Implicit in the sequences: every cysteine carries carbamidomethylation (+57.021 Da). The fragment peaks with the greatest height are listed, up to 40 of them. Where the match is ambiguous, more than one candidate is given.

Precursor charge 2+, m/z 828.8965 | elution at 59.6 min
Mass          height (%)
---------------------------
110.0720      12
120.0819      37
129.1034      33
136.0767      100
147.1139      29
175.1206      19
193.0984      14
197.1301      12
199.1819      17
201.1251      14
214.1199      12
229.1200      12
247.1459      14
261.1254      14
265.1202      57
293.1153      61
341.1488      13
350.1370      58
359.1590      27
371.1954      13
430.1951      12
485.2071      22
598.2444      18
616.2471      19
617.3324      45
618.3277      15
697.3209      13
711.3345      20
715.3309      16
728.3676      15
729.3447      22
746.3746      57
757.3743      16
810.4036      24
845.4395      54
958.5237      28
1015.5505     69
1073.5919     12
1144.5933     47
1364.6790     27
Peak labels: 147.1139: y1 +K, 617.3324: y6, 746.3746: y7 +E, 845.4395: y8 +V, 958.5237: y9 +L, 1015.5505: y10 +G, 1144.5933: y11 +E, 1364.6790: y13 +GY, 293.1153: b2 +YE, 350.1370: b3 +G, 129.1034: y1-H2O, 728.3676: y7-H2O, 729.3447: y7-NH3, 265.1202: a2, 201.1251: int. VE-CO, 229.1200: int. VE, 136.0767: immonium Y
Possible sequences:
* YEGYEGLVEGGENIK [99%]
Modifications: none | Formula: C73H109N17O27 | Mass error: +6.4 ppm | Cleavages seen: 9 of 14 | Source protein: ATP-dependent 6-phosphofructokinase, liver type (PFKL, P17858) | Location: 52-66 | Species: Homo sapiens | Neutral mass: 1655.778 Da | Residues whose order the peaks leave open: Y1-E2, G10-I14

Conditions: Sampled organism(s): Homo sapiens. The method of fragmentation was HCD.